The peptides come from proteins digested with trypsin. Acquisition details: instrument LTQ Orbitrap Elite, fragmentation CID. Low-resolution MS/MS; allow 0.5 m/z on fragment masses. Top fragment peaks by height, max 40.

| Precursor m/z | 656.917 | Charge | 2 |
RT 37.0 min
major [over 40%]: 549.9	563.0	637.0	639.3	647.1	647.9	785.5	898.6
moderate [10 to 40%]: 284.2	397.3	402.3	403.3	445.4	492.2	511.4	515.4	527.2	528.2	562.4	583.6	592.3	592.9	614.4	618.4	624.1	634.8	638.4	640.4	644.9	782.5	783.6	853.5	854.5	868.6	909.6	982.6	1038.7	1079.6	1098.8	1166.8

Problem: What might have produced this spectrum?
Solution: TLSIIKPDAVKK
Est. probability: 99%

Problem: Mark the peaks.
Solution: 284.2 b3-H2O; 397.3 b4-H2O; 445.4 y4; 549.9 y10^2; 638.4 b6-H2O; 785.5 y7; 868.6 b8; 898.6 y8; 1038.7 b10; 1098.8 y10; 1166.8 b11

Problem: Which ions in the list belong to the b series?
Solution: b8, b10 and b11.

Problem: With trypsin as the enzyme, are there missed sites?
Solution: The enzyme failed to cut after K11, giving a count of 1.

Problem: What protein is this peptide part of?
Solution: Nucleoside diphosphate kinase (ndk, A0A1E7YTN7), residues 6 to 17.